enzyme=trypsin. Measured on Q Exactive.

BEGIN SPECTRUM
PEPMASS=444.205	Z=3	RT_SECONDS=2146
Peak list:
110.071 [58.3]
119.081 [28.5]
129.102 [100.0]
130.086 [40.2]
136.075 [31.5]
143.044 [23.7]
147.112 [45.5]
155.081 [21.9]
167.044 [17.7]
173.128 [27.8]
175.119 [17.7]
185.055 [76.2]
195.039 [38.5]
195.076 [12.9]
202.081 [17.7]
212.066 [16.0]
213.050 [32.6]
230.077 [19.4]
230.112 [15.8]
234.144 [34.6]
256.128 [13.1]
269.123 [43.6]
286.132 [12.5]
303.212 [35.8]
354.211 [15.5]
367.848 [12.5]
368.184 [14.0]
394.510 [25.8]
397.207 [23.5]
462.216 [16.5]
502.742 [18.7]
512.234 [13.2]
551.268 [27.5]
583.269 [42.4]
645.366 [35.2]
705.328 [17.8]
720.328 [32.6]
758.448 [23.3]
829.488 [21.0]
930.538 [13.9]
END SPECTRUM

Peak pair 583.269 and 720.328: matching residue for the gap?
The interval measures 137.059 and matches histidine (H), residue mass 137.059.

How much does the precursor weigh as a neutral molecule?
The m/z less the proton mass (1.00728), all multiplied by 3, is 1329.593 Da.

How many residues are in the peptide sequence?
Peptide length = 12 residues.

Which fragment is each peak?
110.071  Imm-H
129.102  y1-H2O
130.086  y1-NH3
136.075  Imm-Y
147.112  y1
202.081  a2
212.066  b2-H2O
213.050  b2-NH3
230.077  b2
234.144  y2
269.123  int(NPG)
367.848  y10^3+
368.184  y10^3+ 13C
397.207  y3
502.742  y9^2+
512.234  y4
551.268  y10^2+
583.269  y5
720.328  y6

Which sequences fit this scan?
DNPGNLHADYSK, probability 0.99